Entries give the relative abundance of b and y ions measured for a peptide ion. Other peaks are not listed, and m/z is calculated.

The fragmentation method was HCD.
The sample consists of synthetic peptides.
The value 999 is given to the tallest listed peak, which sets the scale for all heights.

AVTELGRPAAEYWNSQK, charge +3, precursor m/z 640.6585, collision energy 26
147.113 20 y1
171.113 190 b2
272.160 50 b3
275.171 10 y2
362.203 20 y3
401.203 30 b4
413.198 20 y6²⁺
476.246 30 y4
597.283 20 y10²⁺
662.326 40 y5
675.333 10 y11²⁺
703.844 400 y12²⁺
760.386 500 y13²⁺
824.908 260 y14²⁺
825.389 250 y6
875.431 999 y15²⁺
954.432 20 y7
1095.579 10 b11
1193.559 20 y10

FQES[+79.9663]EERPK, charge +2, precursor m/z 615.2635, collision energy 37
147.113 100 y1
244.166 539 y2
276.134 999 b2
400.267 350 y3
405.177 90 b3
529.309 589 y4
658.352 250 y5
825.350 90 y6
954.393 50 y7
986.362 60 b7

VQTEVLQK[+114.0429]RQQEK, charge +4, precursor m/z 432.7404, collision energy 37
147.113 470 y1
228.134 659 b2
276.155 210 y2
329.182 230 b3
344.690 70 y5²⁺
404.214 60 y3
442.249 30 b10³⁺
458.225 250 b4
465.759 260 y6²⁺
467.260 40 y10³⁺
520.790 310 b8²⁺
529.789 440 y7²⁺
532.273 120 y4
557.293 40 b5
586.331 999 y8²⁺
598.841 60 b9²⁺
635.865 509 y9²⁺
662.870 120 b10²⁺
688.374 290 y5
700.386 150 y10²⁺
750.910 50 y11²⁺
798.436 30 b7
930.512 330 y6
1040.573 40 b8
1058.570 210 y7
1171.654 80 y8

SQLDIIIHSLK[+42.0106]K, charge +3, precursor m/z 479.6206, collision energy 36
147.113 170 y1
216.098 889 b2
317.218 460 y2
327.700 450 y5²⁺
329.182 30 b3
384.242 210 y6²⁺
430.302 260 y3
440.784 180 y7²⁺
444.209 20 b4
497.326 150 y8²⁺
517.334 799 y4
554.840 160 y9²⁺
557.293 20 b5
611.382 90 y10²⁺
654.393 999 y5
767.477 699 y6
880.561 410 y7
993.646 90 y8
1108.672 80 y9

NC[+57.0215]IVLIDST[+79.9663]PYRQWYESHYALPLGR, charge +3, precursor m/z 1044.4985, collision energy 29
175.119 60 y1
275.081 949 b2
388.165 999 b3
442.277 260 y4
487.233 609 b4
555.361 80 y5
600.317 320 b5
626.398 160 y6
713.401 110 b6
789.462 190 y7
828.428 80 b7
888.452 60 y14²⁺
1013.553 90 y9
1018.510 689 y16²⁺
1142.595 80 y10
1152.534 240 y18²⁺
1210.047 180 y19²⁺
1266.589 180 y20²⁺
1323.131 220 y21²⁺
1372.665 190 y22²⁺

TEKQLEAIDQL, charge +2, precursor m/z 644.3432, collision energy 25
132.102 60 y1
231.098 150 b2
260.160 290 y2
365.193 10 b6²⁺
375.187 519 y3
400.711 130 b7²⁺
457.253 100 b8²⁺
487.251 80 b4
488.271 110 y4
514.767 340 b9²⁺
559.309 180 y5
578.796 310 b10²⁺
600.335 280 b5
688.351 110 y6
729.378 440 b6
800.415 559 b7
913.499 999 b8
929.494 30 y8
1028.526 509 b9
1057.589 160 y9
1156.584 90 b10

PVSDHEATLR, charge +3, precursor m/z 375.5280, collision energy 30
175.119 410 y1
195.129 20 y3²⁺
197.128 160 b2
268.627 280 b5²⁺
284.160 30 b3
288.203 110 y2
333.148 140 b6²⁺
363.698 959 y6²⁺
368.667 20 b7²⁺
389.251 310 y3
399.187 210 b4
421.212 260 y7²⁺
460.288 999 y4
464.728 959 y8²⁺
514.262 500 y9²⁺
536.246 110 b5
589.330 779 y5
726.389 150 y6
736.326 10 b7
841.416 80 y7
928.448 70 y8

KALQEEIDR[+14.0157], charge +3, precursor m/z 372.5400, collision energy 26
189.135 679 y1
200.139 70 b2
209.126 70 y3²⁺
221.145 30 b4²⁺
285.666 10 b5²⁺
304.162 859 y2
313.223 280 b3
417.246 999 y3
441.282 130 b4
546.288 400 y4
570.325 240 b5
675.331 150 y5
699.367 120 b6

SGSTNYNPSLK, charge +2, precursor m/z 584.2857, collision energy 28
145.061 300 b2
147.113 220 y1
232.093 230 b3
260.197 120 y2
333.140 30 b4
347.229 100 y3
418.219 40 y7²⁺
444.282 999 y4
447.183 50 b5
468.743 100 y8²⁺
512.259 50 y9²⁺
540.770 20 y10²⁺
558.325 679 y5
610.247 50 b6
721.388 899 y6
724.290 40 b7
835.431 949 y7
936.479 490 y8
1023.511 180 y9
1080.532 40 y10

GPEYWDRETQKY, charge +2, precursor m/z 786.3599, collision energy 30
155.081 539 b2
182.081 50 y1
284.124 999 b3
310.176 709 y2
438.235 50 y3
447.187 160 b4
539.282 80 y4
567.746 60 b9²⁺
631.775 110 b10²⁺
633.267 80 b5
644.801 200 y9²⁺
695.823 350 b11²⁺
709.323 60 y10²⁺
748.294 110 b6
757.849 70 y11²⁺
824.426 330 y6
904.395 110 b7
939.453 270 y7
1033.437 190 b8
1125.532 579 y8
1134.485 340 b9
1262.544 899 b10
1288.596 320 y9
1417.638 150 y10

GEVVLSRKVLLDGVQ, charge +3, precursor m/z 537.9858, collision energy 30
147.076 999 y1
187.071 240 b2
246.145 20 y2
286.140 380 b3
385.208 170 b4
484.798 40 b9²⁺
498.292 60 b5
541.340 80 b10²⁺
585.324 10 b6
597.882 40 b11²⁺
614.375 30 y11²⁺
655.396 90 b12²⁺
663.909 70 y12²⁺
683.906 150 b13²⁺
713.443 100 y13²⁺
733.440 80 b14²⁺
741.425 40 b7
869.520 70 b8
968.589 190 b9
1081.673 210 b10

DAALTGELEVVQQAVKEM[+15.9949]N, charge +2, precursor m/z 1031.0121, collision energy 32
133.061 80 y1
187.071 390 b2
258.108 999 b3
280.096 250 y2
371.193 240 b4
409.139 100 y3
472.240 250 b5
529.262 80 b6
537.234 909 y4
636.302 270 y5
658.304 280 b7
707.339 290 y6
771.388 170 b8
795.396 20 y14²⁺
835.398 130 y7
900.431 230 b9
963.456 160 y8
973.499 20 y18²⁺
999.499 150 b10
1062.525 230 y9
1098.568 50 b11
1161.593 120 y10
1226.626 50 b12
1290.636 100 y11
1403.720 40 y12